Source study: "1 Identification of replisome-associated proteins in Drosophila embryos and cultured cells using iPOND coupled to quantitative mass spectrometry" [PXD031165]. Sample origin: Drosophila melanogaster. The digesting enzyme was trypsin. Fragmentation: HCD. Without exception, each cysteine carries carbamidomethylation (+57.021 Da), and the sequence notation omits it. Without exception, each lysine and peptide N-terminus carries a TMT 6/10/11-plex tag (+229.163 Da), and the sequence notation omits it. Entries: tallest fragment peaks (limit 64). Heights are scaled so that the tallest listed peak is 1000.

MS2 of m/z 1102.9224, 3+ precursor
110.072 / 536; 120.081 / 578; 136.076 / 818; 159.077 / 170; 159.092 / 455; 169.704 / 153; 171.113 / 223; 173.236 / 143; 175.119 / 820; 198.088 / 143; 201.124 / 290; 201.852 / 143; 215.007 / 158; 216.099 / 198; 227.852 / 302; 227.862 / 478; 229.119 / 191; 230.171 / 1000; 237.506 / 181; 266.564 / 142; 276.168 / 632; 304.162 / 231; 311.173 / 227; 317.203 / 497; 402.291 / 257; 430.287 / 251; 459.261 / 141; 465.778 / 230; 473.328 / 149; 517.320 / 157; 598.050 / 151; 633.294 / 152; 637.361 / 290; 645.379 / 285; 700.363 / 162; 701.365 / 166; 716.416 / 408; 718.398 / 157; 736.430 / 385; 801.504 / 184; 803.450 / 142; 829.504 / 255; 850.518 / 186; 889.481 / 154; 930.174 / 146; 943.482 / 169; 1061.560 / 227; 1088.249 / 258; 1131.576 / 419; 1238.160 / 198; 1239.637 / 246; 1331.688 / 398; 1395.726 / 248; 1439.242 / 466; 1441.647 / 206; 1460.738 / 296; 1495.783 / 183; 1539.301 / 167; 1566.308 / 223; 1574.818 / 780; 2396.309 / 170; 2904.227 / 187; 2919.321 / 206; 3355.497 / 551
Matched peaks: 136.076 (immonium Y) | 175.119 (y1+) | 230.171 (whole tag) | 276.168 (y2+) | 317.203 (b1+) | 402.291 (a2+) | 430.287 (b2+) | 517.320 (b3+) | 645.379 (b4+) | 716.416 (b5+) | 801.504 (a6+) | 803.450 (b12++) | 829.504 (b6+) | 889.481 (y8+) | 1131.576 (y11+) | 1238.160 (b21++) | 1239.637 (y22++) | 1331.688 (y13+) | 1395.726 (y25++) | 1439.242 (y26++) | 1460.738 (y14+) | 1495.783 (y27++)
Proposed peptides:
1. SISQAITYEINRQLETVANGGVITNETR | very high
Modifications: only the fixed ones | Chemical formula: C138[13C]4H237N40[15N]O49 | Precursor mass error: +1.1 ppm | Bond coverage: 14 of 27 | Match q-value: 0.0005 | Protein: Glutamyl-tRNA(Gln) amidotransferase subunit B, mitochondrial (GatB, Q9VCD0) | Taxon: Drosophila melanogaster | Neutral mass: 3305.745 Da | Residues whose order the peaks leave open: T7-R12, Q13-L14, T16-V17, A18-G20, V22-E26